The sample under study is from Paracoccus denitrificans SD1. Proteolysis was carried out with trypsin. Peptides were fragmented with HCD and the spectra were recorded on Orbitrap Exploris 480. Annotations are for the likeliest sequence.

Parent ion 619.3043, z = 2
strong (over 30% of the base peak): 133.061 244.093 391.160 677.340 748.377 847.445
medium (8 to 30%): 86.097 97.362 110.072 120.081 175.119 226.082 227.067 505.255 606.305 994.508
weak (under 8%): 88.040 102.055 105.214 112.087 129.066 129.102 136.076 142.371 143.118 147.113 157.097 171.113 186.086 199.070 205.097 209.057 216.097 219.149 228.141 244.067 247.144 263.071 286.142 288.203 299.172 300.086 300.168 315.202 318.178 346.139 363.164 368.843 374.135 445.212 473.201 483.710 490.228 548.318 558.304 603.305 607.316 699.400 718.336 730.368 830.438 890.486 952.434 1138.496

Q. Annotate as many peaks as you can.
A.
175.119: y_1
505.255: y_5
606.305: y_6
677.340: y_7
748.377: y_8
847.445: y_9
994.508: y_10
244.093: b_2
391.160: b_3
490.228: b_4
300.168: y_3-17
730.368: y_8-18
226.082: b_2-18
227.067: b_2-17
374.135: b_3-17
473.201: b_4-17
88.040: a_1
216.097: a_2
363.164: a_3
143.118: internal VA-28
171.113: internal VA
219.149: internal FV-28
247.144: internal FV
112.087: imm R-17
120.081: imm F

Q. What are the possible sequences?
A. DQFVAATGMAAR (confident)

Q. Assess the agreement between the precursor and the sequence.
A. Taking 619.3033 as the calculated m/z, the error equals +1.6 ppm.

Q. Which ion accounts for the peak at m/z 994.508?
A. You are looking at y_10 at m/z 994.508, which corresponds to the last 10 residues (FVAATGMAAR), charge 1+.

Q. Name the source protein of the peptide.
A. NADH:flavin oxidoreductase/NADH oxidase (Pden_5087, A1BCA3), residues 546 to 557.

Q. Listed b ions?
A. b2, b3 and b4.